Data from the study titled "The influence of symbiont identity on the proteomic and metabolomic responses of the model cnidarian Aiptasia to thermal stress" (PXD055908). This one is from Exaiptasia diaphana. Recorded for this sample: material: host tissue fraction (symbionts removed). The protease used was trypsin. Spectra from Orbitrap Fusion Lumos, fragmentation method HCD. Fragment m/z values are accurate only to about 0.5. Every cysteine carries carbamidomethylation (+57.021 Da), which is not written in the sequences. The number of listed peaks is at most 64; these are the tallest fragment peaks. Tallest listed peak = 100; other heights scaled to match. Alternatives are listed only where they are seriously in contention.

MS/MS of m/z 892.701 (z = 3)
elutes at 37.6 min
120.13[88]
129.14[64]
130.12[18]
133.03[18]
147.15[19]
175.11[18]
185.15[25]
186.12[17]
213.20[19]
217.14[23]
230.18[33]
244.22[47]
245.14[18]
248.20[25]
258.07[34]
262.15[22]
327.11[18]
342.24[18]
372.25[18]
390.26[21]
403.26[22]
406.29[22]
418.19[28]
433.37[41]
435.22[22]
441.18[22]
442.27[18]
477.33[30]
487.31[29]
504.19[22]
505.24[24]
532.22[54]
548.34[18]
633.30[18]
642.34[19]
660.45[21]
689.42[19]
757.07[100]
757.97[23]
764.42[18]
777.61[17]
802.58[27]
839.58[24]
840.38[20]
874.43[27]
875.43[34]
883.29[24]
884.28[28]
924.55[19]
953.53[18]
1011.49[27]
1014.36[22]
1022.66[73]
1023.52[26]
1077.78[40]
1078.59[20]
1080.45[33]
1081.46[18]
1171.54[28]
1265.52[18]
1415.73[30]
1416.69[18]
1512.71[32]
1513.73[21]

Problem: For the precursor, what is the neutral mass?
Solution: It comes to 2675.081 Da, via (m/z − 1.00728) × 3.

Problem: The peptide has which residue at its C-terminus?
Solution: Lysine, i.e. K.

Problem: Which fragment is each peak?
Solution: 757.07 -> y13^2; 120.13 -> imm F; 1022.66 -> y17^2; 129.14 -> y1-H2O; 433.37 -> y4; 230.18 -> y2-H2O; 1512.71 -> y13; 1415.73 -> y12; 477.33 -> a6; 487.31 -> b6-H2O; 1171.54 -> y10; 1011.49 -> y9; 248.20 -> y2; 505.24 -> b6 or y13^3; 217.14 -> y4^2; 406.29 -> b5; 262.15 -> b3; 1513.73 -> y13 isotope; 147.15 -> y1; 924.55 -> y8; 548.34 -> y5; 764.42 -> y7; 633.30 -> b7; 175.11 -> b4^2; 1265.52 -> b23^2; 1416.69 -> y12 isotope

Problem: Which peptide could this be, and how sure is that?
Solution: GGFSGVQPCCNPPFCSCSEDGKTK (99%)